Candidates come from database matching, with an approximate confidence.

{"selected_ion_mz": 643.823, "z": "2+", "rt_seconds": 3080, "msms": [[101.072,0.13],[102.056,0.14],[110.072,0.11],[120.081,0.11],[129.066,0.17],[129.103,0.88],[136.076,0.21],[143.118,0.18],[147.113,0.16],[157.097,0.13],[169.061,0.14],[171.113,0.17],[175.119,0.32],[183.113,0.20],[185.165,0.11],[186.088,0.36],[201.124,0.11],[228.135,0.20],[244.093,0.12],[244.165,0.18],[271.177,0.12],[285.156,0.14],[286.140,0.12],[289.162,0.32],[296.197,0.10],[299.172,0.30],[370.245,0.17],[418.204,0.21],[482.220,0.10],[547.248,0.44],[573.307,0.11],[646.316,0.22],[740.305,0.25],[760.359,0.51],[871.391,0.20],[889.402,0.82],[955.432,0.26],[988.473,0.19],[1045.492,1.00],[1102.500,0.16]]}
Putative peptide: AGIGVENVEENR
Estimated probability: 0.99
Formula: C52H87N17O21 | Calculated monoisotopic mass: 1285.6262 Da | Matched intensity: 70% | Bond coverage: 10 of 11 | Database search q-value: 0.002 | Termini: one end was not made by the enzyme
Assigned peaks: 175.119 y1, 289.162 y2, 418.204 y3, 547.248 y4, 646.316 y5, 760.359 y6, 889.402 y7, 988.473 y8, 1045.492 y9, 129.066 b2, 299.172 b4, 871.391 y7-H2O, 101.072 a2, 271.177 a4, 129.103 internal GV-CO, 143.118 internal GI-CO, 157.097 internal GV, 171.113 internal GI, 228.135 internal GIG, 244.093 internal EN, 286.140 internal GVE, 102.056 immonium E

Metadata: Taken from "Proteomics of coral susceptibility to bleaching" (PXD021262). The sample: organism: Montipora capitata; material: coral tissue and skeletal matrix. Digestion of the proteins employed trypsin. Measured on Q Exactive (HCD).